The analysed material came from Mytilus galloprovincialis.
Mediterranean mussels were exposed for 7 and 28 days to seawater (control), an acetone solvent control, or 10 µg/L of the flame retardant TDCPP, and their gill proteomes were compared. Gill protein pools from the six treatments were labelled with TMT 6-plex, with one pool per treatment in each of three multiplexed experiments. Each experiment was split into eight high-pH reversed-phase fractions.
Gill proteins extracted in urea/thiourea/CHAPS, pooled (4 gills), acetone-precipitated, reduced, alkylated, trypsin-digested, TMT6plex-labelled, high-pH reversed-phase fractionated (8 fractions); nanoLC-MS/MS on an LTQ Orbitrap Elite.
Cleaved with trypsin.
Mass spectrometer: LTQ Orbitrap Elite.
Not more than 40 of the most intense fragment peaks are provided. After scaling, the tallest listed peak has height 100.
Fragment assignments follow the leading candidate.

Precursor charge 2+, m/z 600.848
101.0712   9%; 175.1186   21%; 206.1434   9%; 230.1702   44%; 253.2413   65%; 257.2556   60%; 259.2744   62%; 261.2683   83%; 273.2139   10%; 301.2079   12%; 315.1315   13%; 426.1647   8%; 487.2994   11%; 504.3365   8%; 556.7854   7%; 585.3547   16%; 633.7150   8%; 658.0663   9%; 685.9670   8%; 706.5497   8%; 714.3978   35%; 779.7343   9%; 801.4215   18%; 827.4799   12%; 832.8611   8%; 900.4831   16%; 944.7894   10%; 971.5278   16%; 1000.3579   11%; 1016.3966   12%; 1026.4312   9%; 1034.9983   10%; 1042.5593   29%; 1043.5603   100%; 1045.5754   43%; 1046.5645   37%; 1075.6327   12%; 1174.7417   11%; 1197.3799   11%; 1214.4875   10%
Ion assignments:
175.12,y(1) +R
487.30,y(4) +LQA
801.42,y(7) +GQE
900.48,y(8) +V
301.21,b(1) +(+229.16)-A
585.35,b(4) +VGQ
714.40,b(5) +E
827.48,b(6) +L
273.21,a(1)
101.07,Q immonium
230.17,whole tag
Proposed peptides:
1. (+229.16)-AVGQELQAR [very strong, 99%]
PTMs: a TMT 6/10/11-plex tag on the N-terminus
Molecular formula: C48[13C]4H90N15[15N]O16
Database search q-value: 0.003
From protein: Carboxypeptidase PM20D1 (MGAL_10B025421, A0A8B6H5C0)
Residues: 202-210
Protein's organism: Mytilus galloprovincialis
Measured neutral mass: 1199.681 Da
Residues whose order the peaks leave open: G3-Q4, Q7-A8